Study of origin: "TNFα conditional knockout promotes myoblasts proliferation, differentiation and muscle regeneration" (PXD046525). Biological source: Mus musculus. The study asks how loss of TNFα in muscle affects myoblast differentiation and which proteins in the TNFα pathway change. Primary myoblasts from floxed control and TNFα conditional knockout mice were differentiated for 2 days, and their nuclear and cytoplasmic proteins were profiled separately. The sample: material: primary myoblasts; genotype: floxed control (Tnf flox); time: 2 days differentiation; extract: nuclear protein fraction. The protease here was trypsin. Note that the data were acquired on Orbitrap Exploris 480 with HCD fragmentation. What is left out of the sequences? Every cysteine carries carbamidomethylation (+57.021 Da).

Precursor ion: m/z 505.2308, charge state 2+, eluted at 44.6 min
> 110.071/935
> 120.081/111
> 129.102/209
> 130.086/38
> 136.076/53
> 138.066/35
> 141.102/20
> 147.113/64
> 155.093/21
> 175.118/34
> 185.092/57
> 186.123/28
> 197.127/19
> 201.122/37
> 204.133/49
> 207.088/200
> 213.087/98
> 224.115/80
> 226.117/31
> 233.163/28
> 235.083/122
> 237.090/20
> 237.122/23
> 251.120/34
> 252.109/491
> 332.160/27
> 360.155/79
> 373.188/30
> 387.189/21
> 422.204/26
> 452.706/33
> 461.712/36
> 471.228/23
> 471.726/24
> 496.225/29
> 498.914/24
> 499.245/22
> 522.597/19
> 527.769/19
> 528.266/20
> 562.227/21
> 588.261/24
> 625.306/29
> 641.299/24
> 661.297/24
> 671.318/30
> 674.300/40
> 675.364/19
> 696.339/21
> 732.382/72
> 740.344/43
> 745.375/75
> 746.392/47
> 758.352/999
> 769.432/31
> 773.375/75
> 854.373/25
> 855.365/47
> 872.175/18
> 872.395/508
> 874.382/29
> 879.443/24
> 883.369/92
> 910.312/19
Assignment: HNMEFGFK 0.85
PTMs: none; Monoisotopic mass: 1008.4487 Da; Precursor mass error: -1.7 ppm; Share of listed intensity explained: 66%; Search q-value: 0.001; Protein: Serpin A12 (Serpina12, Q7TMF5); Protein's organism: Mus musculus; Observed mass: 1008.447 Da
What each peak is: {"y6": 758.352, "Imm-H": 110.071, "y7": 872.395, "b2": 252.109, "y1-H2O": 129.102, "b2-NH3": 235.083, "Imm-F": 120.081, "a2": 224.115, "y1": 147.113, "y7-NH3": 855.365, "y6-H2O": 740.344, "y1-NH3": 130.086, "prec-H2O++": 496.225, "y7-H2O": 854.373}